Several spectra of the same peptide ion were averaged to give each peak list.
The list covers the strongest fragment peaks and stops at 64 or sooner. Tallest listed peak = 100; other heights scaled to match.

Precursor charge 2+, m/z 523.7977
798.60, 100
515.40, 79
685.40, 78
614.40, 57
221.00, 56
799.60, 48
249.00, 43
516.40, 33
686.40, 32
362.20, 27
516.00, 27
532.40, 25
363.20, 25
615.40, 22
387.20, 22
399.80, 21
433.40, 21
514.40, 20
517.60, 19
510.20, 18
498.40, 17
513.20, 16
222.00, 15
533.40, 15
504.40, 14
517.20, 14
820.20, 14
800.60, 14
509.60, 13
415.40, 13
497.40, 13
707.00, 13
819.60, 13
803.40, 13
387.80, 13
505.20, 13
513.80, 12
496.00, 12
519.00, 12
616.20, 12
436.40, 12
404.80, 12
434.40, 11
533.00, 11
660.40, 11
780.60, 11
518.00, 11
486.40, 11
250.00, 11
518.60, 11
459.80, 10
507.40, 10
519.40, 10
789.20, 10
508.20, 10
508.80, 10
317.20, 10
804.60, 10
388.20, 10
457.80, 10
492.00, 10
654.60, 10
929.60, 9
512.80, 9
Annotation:
387.20: y4+
515.40: y5+
614.40: y6+
685.40: y7+
798.60: y8+
249.00: b2+
362.20: b3+
433.40: b4+
532.40: b5+
660.40: b6+
929.60: b9+
415.40: b4-H2O+
514.40: b5-H2O+
221.00: a2+
615.40: y6+ 13C
686.40: y7+ 13C
799.60: y8+ 13C
Ranked matches:
  TFIAVKPDGV (0.60)
  TFLAVKPDGV (0.40)

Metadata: The specimen is from Danio rerio. The method of fragmentation was CID. MS2 resolution: low (0.5 m/z tolerance).